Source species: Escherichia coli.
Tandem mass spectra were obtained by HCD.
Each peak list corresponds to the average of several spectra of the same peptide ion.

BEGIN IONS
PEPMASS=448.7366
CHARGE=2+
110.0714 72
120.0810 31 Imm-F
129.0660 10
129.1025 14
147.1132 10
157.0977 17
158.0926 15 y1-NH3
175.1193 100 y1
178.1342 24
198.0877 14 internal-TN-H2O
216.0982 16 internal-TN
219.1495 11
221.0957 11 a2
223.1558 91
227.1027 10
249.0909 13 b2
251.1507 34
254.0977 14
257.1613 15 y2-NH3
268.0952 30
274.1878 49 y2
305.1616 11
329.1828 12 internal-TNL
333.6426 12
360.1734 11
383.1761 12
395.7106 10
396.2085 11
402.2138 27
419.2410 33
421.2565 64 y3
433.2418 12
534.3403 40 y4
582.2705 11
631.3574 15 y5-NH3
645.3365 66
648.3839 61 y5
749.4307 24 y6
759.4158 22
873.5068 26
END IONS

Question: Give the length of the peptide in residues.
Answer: Residues: 7.

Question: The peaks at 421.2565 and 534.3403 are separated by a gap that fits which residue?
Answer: A residue mass of 113.0841, that of leucine or isoleucine (L/I), matches the observed gap of 113.0838.

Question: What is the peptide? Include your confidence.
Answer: M[Oxidation]TNLFVR (0.99)